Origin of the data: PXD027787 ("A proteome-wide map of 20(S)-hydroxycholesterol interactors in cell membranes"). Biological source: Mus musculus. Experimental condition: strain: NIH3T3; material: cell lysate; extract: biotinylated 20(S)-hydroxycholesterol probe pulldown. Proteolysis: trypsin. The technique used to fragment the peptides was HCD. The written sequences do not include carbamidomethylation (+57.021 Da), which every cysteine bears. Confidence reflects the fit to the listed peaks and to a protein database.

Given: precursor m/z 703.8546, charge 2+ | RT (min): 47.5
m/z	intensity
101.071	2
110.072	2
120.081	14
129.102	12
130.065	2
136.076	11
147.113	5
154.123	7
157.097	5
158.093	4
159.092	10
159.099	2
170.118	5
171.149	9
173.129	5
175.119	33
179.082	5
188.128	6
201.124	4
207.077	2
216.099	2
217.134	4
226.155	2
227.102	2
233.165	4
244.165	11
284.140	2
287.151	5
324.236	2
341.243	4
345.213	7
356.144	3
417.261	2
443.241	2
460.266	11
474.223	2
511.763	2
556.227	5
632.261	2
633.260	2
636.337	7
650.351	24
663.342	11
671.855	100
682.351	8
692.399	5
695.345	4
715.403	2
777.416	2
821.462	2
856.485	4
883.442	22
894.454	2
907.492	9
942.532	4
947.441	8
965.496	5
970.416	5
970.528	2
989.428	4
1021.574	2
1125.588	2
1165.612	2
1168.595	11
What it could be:
1. [Carbamyl]-LFRPWLNM[Oxidation]DR (confidence 85%)
Mods: carbamylation on the N-terminus and oxidation on M8
Chemical formula: C63H95N19O16S
Calculated mass: 1405.6925 Da
Observed mass: 1405.695 Da
Stretches of unproven order: F2-R3, P4-L6, M8-D9
Matched peaks:
101.071	2	unassigned
110.072	2	unassigned
120.081	14	F immonium
129.102	12	a1+
130.065	2	unassigned
136.076	11	unassigned
147.113	5	unassigned
154.123	7	unassigned
157.097	5	b1+
158.093	4	y1-NH3+
159.092	10	W immonium
159.099	2	unassigned
170.118	5	unassigned
171.149	9	unassigned
173.129	5	unassigned
175.119	33	y1+
179.082	5	unassigned
188.128	6	unassigned
201.124	4	unassigned
207.077	2	unassigned
216.099	2	unassigned
217.134	4	unassigned
226.155	2	unassigned
227.102	2	unassigned
233.165	4	unassigned
244.165	11	unassigned
284.140	2	unassigned
287.151	5	unassigned
324.236	2	unassigned
341.243	4	unassigned
345.213	7	unassigned
356.144	3	unassigned
417.261	2	unassigned
443.241	2	b3-NH3+
460.266	11	b3+
474.223	2	y7++
511.763	2	unassigned
556.227	5	unassigned
632.261	2	unassigned
633.260	2	unassigned
636.337	7	unassigned
650.351	24	unassigned
663.342	11	unassigned
671.855	100	parent-CH4SO++
682.351	8	unassigned
692.399	5	unassigned
695.345	4	parent-NH3++
715.403	2	unassigned
777.416	2	unassigned
821.462	2	unassigned
856.485	4	b6+
883.442	22	y7-CH4SO+
894.454	2	unassigned
907.492	9	unassigned
942.532	4	a7+
947.441	8	y7+
965.496	5	unassigned
970.416	5	unassigned
970.528	2	b7+
989.428	4	unassigned
1021.574	2	unassigned
1125.588	2	unassigned
1165.612	2	unassigned
1168.595	11	b9-CH4SO+